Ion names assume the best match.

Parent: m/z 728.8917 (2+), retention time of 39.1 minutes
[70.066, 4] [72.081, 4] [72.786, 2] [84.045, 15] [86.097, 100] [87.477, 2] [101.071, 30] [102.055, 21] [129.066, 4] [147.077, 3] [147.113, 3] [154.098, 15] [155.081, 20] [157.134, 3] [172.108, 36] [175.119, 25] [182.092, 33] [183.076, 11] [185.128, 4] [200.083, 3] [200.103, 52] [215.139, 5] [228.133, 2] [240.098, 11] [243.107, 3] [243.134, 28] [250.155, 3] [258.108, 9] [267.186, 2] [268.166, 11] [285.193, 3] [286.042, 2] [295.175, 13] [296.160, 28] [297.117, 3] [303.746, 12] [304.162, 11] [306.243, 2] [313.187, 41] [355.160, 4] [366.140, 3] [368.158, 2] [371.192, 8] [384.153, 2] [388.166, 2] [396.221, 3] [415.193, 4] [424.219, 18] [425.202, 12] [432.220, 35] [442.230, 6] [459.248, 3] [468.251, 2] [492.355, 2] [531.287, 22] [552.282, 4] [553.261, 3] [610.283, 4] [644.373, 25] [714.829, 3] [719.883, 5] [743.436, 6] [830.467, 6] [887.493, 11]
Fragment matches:
- 175.12: y1 +R
- 304.16: y2 +E
- 432.22: y3 +Q
- 531.29: y4 +V
- 644.37: y5 +L
- 743.44: y6 +V
- 830.47: y7 +S
- 887.49: y8 +G
- 200.10: b2 +QA
- 313.19: b3 +L
- 442.23: b4 +E
- 415.19: y3-NH3
- 182.09: b2-H2O
- 183.08: b2-NH3
- 295.18: b3-H2O
- 296.16: b3-NH3
- 424.22: b4-H2O
- 425.20: b4-NH3
- 552.28: b5-H2O
- 553.26: b5-NH3
- 610.28: b6-NH3
- 101.07: a1
- 172.11: a2
- 285.19: a3
- 719.88: p-H2O 2+
- 157.13: int(AL-CO)
- 185.13: int(AL)
- 215.14: int(LE-CO)
- 228.13: int(VQ)
- 240.10: int(EQ-H2O)
- 243.13: int(LE)
- 258.11: int(EQ)
- 371.19: int(LEQ)
- 72.08: V immonium
- 84.05: E-H2O immonium
- 86.10: L/I immonium
- 102.06: E immonium
Leading candidate: QALEQGSVLVQER (99%)
PTMs: none
Elemental formula: C61H105N19O22
Theoretical neutral mass: 1455.7682 Da
Share of listed intensity explained: 84%
Cleavages seen: 11 of 12
Neutral mass: 1455.769 Da

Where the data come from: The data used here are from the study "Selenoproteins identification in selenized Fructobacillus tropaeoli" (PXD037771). Origin (species): Fructobacillus tropaeoli. Conditions of this sample: strain: CRL 2034; material: cell-free extract; medium: MRSf; time: 24 h growth; extract: size-exclusion chromatography selenium peak fraction, trypsin digest. The digesting enzyme was trypsin. The instrument in this experiment was Q Exactive HF; ions were fragmented by HCD.